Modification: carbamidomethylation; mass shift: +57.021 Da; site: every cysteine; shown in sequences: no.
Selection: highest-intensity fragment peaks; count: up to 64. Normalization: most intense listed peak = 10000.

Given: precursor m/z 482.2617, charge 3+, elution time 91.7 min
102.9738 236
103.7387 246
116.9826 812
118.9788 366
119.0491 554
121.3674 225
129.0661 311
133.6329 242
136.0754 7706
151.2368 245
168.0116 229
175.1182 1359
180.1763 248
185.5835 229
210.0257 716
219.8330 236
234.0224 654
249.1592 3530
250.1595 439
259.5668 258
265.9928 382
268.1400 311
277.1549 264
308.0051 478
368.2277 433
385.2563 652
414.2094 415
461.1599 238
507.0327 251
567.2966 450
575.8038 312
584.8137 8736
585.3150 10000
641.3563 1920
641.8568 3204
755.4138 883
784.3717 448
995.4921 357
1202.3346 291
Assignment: YIGAREPWSPIR
Match probability: 90%
Elemental formula: C67H101N19O17
Theoretical neutral mass: 1443.7623 Da
Error: +0.7 ppm
Matched intensity: 75%
Bonds covered: 5 of 11
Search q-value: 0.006
Fragment assignments: 129.0661: internal GA, 136.0754: Imm-Y, 175.1182: y1, 249.1592: a2, 277.1549: b2, 368.2277: y3-NH3, 385.2563: y3, 414.2094: internal GARE, 575.8038: y10-H2O^2, 584.8137: y10^2, 585.3150: y10^2 isotope, 641.3563: y11^2, 755.4138: y6

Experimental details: Species in the dataset: Leishmania tarentolae and Trypanosoma cruzi cruzi. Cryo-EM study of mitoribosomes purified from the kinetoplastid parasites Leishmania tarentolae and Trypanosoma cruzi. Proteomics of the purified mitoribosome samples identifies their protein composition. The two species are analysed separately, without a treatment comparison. Proteins precipitated in cold ammonium acetate/methanol, digested with trypsin, analysed by nanoLC-MS/MS on a Q Exactive Plus with EASY-nanoLC 1000, label-free. Proteins were proteolysed with trypsin.